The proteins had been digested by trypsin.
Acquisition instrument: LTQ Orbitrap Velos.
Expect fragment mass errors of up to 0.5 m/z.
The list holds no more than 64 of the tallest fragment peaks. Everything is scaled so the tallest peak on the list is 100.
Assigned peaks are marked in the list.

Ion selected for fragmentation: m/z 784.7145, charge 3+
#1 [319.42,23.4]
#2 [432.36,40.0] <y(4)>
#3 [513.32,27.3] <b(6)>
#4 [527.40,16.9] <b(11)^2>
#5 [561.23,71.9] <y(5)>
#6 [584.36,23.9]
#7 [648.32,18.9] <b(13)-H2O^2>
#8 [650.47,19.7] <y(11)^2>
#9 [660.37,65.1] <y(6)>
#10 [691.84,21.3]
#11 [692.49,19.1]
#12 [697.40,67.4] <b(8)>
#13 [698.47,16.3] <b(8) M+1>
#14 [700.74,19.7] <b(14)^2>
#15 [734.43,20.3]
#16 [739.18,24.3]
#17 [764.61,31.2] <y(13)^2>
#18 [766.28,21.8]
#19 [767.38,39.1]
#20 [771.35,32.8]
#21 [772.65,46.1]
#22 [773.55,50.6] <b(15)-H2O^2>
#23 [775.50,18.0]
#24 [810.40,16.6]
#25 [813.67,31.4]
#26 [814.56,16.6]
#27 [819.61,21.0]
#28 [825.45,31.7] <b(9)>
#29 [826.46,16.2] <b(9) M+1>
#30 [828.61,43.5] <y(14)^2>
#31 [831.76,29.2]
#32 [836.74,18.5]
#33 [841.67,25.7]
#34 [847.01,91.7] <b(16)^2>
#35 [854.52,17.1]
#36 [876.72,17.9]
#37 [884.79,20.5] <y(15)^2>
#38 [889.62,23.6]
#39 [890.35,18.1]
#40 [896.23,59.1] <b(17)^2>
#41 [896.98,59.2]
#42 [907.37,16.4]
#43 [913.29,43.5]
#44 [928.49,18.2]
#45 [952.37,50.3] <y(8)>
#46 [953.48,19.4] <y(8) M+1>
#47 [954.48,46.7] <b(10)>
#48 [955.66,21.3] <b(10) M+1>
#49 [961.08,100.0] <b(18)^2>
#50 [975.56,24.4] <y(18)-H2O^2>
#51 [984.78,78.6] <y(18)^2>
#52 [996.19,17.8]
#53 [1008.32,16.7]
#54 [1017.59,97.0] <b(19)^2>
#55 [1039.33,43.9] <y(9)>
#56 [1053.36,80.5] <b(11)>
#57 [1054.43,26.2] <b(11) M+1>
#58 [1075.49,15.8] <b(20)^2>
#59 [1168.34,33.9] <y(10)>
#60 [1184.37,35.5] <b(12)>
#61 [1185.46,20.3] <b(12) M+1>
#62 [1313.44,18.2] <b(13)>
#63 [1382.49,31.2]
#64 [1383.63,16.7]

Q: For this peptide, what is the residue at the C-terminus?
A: K (lysine).

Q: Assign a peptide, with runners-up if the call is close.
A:
- LGDVGAAIQEVMESYEVEIDGK	0.99